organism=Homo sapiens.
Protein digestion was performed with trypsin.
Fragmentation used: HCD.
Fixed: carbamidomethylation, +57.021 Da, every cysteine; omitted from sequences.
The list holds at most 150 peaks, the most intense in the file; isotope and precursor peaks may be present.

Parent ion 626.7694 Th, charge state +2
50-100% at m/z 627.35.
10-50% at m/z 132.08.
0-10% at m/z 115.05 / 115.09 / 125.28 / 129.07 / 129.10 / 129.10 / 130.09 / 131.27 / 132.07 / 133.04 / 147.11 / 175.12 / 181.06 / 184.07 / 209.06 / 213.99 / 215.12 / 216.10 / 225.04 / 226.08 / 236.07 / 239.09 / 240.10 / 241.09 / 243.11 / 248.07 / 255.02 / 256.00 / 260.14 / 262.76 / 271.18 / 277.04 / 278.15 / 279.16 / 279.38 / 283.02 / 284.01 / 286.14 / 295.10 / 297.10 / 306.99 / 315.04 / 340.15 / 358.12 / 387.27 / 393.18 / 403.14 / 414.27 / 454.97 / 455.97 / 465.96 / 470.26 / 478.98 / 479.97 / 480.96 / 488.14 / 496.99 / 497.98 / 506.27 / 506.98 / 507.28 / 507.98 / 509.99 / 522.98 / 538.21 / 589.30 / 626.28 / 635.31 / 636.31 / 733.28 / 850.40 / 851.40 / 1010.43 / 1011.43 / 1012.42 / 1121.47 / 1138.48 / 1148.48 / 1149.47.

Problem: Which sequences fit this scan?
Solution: NQCSQELDMK
Probability correct: 0.99
Alternatives: n/a

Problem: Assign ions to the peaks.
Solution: 147.11 y1 +K, 278.15 y2 +M, 393.18 y3 +D, 506.27 y4 +L, 635.31 y5 +E, 850.40 y7 +SQ, 1010.43 y8 +C, 243.11 b2 +NQ, 403.14 b3 +C, 129.10 y1-18, 130.09 y1-17, 1121.47 y9-17, 226.08 b2-17, 215.12 a2, 133.04 immonium C(cam), 279.16 y2 13C, 636.31 y5 13C, 851.40 y7 13C, 1011.43 y8 13C

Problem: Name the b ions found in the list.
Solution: b2 and b3.

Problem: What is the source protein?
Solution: Kinesin-like protein KIF20B (KIF20B, Q96Q89), residues 1328 to 1337.

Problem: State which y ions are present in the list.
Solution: y1, y2, y3, y4, y5, y7 and y8.